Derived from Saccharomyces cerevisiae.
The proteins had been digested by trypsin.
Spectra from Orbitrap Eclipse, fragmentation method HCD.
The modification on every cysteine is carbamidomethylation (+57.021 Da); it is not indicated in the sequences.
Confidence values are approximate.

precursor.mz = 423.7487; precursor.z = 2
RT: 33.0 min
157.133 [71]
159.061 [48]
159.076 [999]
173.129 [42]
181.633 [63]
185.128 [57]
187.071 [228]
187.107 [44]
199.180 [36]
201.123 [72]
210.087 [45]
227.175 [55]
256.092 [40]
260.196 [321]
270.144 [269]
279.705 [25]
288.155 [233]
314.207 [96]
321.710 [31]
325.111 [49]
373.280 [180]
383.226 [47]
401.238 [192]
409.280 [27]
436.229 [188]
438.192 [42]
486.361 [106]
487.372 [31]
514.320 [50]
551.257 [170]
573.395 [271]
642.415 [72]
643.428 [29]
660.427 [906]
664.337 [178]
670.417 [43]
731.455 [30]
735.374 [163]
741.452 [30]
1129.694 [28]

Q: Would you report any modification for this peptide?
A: No modifications to list.

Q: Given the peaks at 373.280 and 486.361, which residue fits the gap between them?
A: For a gap of 113.081, the match is leucine or isoleucine (L/I), with residue mass 113.084.

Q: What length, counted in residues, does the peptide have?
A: It has 8 residues.

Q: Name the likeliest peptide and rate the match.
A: DASSLLLK
Confidence: 0.99

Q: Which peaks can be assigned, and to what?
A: 159.076 a2, 173.129 int. SL-CO, 187.071 b2, 199.180 int. LL-CO, 201.123 int. SL, 227.175 int. LL, 256.092 b3-H2O, 260.196 y2, 270.144 int. SSL-H2O, 288.155 int. SSL, 314.207 int. SLL, 321.710 y6-H2O²⁺, 373.280 y3, 401.238 int. SSLL, 486.361 y4, 573.395 y5, 642.415 y6-H2O, 660.427 y6

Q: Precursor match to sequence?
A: By calculation the m/z is 423.7502, which means an error of -3.5 ppm.

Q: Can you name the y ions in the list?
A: y2, y3, y4, y5 and y6.